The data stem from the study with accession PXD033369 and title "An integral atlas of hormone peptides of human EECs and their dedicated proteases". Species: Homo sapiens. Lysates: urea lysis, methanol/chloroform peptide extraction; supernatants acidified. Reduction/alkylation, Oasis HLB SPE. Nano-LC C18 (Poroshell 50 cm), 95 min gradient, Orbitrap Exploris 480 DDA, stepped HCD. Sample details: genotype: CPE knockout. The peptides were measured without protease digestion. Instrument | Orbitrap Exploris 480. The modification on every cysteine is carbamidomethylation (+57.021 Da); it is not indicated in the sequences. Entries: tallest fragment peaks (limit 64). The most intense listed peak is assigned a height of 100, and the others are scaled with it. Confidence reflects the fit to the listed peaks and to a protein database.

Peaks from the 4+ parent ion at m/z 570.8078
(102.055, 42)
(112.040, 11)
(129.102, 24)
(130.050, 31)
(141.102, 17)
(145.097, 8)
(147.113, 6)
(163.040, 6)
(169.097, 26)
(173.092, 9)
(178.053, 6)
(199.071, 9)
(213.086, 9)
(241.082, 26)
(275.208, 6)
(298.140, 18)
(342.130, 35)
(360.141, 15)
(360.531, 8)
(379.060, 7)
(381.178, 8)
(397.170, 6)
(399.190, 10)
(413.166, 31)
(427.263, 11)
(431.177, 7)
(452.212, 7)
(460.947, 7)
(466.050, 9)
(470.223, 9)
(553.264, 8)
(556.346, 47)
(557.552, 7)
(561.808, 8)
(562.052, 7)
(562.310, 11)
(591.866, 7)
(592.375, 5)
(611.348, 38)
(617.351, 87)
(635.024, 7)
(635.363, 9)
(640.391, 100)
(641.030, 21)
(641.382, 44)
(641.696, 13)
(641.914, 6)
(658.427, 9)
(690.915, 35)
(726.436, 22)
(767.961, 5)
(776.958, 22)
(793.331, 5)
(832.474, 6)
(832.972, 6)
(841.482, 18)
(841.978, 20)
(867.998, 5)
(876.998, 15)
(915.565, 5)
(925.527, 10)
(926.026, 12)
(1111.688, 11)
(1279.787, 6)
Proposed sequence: [Acetyl]-SETAPAETATPAPVEKSPAKKK, firm
Chemical formula: C99H166N26O35 | Precursor mass error: +0.5 ppm | Cleavages seen: 15 of 21
Peak assignments: {"a_1": 102.06, "y_1-H2O": 129.10, "b_1": 130.05, "internal-AP-CO": 141.10, "internal-TA-CO": 145.10, "y_1": 147.11, "internal-AP": 169.10, "internal-TA": 173.09, "b_2-H2O": 241.08, "y_2": 275.21, "internal-PAE": 298.14, "b_3-H2O": 342.13, "b_3": 360.14, "internal-ETAP": 399.19, "b_4-H2O": 413.17, "y_12+++": 427.26, "b_4": 431.18, "y_13+++": 460.95, "internal-PAETA": 470.22, "y_10++": 556.35, "y_11++": 591.87, "y_18+++": 617.35, "y_12++": 640.39, "y_19+++": 641.03, "y_6": 658.43, "y_13++": 690.92, "y_14++": 726.44, "y_15-H2O++": 767.96, "y_15++": 776.96, "y_16-H2O++": 832.47, "y_16-NH3++": 832.97, "y_16++": 841.48, "y_16++ isotope": 841.98, "y_17-H2O++": 868.00, "y_17++": 877.00, "y_8": 915.57, "y_18++": 925.53, "y_18++ isotope": 926.03, "y_10": 1111.69, "y_12": 1279.79}